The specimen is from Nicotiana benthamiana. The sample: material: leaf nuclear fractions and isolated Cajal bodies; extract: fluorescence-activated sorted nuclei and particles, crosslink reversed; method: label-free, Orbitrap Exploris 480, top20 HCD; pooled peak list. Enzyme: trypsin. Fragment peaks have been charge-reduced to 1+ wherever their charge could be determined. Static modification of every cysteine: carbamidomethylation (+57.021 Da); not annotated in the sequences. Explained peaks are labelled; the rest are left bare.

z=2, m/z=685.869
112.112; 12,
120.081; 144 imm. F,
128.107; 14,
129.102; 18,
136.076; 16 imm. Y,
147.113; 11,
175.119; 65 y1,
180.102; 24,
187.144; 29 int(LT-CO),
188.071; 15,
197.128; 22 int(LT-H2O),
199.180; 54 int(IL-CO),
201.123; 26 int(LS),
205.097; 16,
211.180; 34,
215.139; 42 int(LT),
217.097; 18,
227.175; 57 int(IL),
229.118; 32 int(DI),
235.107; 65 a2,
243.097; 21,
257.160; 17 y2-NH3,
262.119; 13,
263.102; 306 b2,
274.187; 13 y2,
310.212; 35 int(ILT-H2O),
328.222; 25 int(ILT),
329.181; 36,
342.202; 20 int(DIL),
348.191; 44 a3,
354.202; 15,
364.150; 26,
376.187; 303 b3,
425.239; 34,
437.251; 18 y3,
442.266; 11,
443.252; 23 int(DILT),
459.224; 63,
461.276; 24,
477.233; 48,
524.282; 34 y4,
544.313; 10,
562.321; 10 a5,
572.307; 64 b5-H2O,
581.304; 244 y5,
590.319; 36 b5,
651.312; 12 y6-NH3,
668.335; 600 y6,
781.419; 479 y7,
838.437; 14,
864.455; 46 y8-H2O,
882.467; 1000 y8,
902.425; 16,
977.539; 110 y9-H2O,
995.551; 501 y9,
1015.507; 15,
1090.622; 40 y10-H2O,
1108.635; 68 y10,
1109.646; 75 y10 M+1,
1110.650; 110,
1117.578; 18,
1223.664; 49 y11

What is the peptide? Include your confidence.
FDILTLSGSYVR
Confidence in the match: high, 99%

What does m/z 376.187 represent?
mz=376.187; ion=b3; description=the first 3 residues (FDI), charge 1+